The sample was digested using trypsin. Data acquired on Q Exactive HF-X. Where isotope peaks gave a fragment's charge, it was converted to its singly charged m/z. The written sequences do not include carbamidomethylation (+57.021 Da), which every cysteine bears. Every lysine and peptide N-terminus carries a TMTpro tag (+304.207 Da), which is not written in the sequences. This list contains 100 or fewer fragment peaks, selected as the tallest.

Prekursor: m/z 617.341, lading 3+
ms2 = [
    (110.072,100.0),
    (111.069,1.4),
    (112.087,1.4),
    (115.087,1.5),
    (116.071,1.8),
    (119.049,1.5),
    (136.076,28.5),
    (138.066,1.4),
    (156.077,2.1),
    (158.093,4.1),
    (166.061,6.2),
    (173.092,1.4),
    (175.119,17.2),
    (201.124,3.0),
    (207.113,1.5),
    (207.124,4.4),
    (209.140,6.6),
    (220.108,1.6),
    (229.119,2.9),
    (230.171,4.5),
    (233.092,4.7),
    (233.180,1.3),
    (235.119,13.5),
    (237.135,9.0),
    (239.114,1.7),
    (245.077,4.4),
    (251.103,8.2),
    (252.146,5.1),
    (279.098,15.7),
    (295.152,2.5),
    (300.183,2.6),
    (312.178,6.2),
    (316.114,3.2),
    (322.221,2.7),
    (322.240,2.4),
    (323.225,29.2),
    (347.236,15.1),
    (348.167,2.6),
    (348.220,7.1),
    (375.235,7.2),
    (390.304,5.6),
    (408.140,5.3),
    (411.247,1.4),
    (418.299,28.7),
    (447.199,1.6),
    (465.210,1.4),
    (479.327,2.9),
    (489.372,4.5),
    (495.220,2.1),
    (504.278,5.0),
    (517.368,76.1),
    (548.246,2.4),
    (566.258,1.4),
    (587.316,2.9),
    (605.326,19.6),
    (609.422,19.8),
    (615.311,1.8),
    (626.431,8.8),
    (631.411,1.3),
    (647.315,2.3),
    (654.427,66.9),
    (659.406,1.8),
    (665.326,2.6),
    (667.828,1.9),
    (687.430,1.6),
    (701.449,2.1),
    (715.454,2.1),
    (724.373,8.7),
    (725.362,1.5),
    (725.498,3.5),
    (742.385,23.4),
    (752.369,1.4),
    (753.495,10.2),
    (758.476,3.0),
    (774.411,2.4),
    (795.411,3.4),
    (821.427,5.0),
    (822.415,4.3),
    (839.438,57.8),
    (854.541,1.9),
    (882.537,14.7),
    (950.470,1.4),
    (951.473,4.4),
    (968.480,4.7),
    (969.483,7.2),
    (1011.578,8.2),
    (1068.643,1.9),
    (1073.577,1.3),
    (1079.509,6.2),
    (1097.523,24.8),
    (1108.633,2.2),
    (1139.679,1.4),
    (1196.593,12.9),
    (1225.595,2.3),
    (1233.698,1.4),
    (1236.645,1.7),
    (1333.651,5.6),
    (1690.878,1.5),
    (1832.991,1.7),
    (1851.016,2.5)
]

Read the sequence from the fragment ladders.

The 3+ precursor at m/z 617.341 corresponds to a neutral mass of 1849.001 Da.

The y-ion series, read from the C-terminus, with a start of 19.018 (water plus a proton):
y1 175.119: +156.101 = R
y3 375.235: +200.116 = a gap consistent with L/I + S, or T + V
y4 504.278: +129.043 = E
y5 605.326: +101.048 = T
y6 742.385: +137.059 = H
y7 839.438: +97.053 = P
y8 968.480: +129.042 = E
y9 1097.523: +129.043 = E
y10 1196.593: +99.070 = V
y11 1333.651: +137.058 = H
What is left from the last y ion to MH+: 516.36 = a gap consistent with L/I + V, after taking off the terminal +304.21

Here is the b series, read from the N-terminus and starting from a proton (1.007):
b1 418.299: +417.292 = L/I with the terminal +304.21
b2 517.368: +99.069 = V
b3 654.427: +137.059 = H
b4 753.495: +99.068 = V
b5 882.537: +129.042 = E
b6 1011.578: +129.041 = E
b7 1108.633: +97.055 = P

From these steps alone: LVHVEEPHTE[gap 200.116]R. L is written for L/I.

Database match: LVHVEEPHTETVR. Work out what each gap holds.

- TV: calculated 200.116, observed 200.116
Whole peptide: calculated 1849.002 Da, measured 1849.001.

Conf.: secure, 99%
Annotated peaks: 110.07 [imm H]; 517.37 [b2]; 654.43 [b3]; 839.44 [y7]; 418.30 [b1]; 1097.52 [y9]; 742.39 [y6]; 605.33 [y5]; 175.12 [y1]; 882.54 [b5]; 235.12 [internal PH]; 1196.59 [y10]; 753.50 [b4]; 237.14 [internal VH]; 626.43 [a3]; 724.37 [y6-H2O]; 1011.58 [b6]; 375.24 [y3]; 209.14 [internal VH-CO]; 1079.51 [y9-H2O]; 1333.65 [y11]; 390.30 [a1]; 821.43 [y7-H2O]; 504.28 [y4]; 968.48 [y8]; 489.37 [a2]; 207.12 [internal PH-CO]; 822.42 [y7-NH3]; 158.09 [y1-NH3]; 725.50 [a4]; 201.12 [internal TV]; 587.32 [y5-H2O]; 229.12 [internal VE]; 665.33 [internal PHTETV]; 1108.63 [b7]; 495.22 [internal HVEE]; 854.54 [a5]; 239.11 [internal HT]; 725.36 [y6-NH3]; 950.47 [y8-H2O]; 465.21 [internal EPHT]; 112.09 [imm R-NH3]; 566.26 [internal PHTET]